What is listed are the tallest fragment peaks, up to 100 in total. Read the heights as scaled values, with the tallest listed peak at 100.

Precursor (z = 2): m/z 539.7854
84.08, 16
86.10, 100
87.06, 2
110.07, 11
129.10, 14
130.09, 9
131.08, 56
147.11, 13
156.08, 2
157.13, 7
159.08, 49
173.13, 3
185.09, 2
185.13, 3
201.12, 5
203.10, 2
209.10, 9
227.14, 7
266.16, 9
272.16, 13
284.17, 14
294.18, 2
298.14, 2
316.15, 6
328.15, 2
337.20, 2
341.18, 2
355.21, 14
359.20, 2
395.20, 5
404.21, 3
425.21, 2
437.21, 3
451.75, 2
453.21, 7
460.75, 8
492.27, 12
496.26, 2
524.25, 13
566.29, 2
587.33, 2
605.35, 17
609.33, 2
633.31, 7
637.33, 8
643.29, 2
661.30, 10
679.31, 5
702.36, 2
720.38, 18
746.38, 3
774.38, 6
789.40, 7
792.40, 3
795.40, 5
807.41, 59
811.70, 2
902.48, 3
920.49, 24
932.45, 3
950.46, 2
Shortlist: {"KHEEIASHK": "98%"}
Mods: none
Elemental formula: C46H75N15O15
Monoisotopic mass: 1077.5567 Da
Mass error: -0.4 ppm
Intensity explained: 38%
Cleavages seen: 7 of 8
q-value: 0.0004
Neutral mass: 1077.556 Da
Residues the ladder does not order: A6-S7
Interpreted peaks:
ion	m/z
y1 +K	147.11
y2 +H	284.17
y8	950.46
b2 +KH	266.16
b3 +E	395.20
b4 +E	524.25
b5 +I	637.33
b7 +AS	795.40
b8 +H	932.45
y1-H2O	129.10
y1-NH3	130.09
y4-NH3	425.21
a5	609.33
internal IAS	272.16
imm(K-NH3)	84.08
imm(L/I)	86.10
imm(H)	110.07

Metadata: Digestion: trypsin. Spectra from Q Exactive Plus.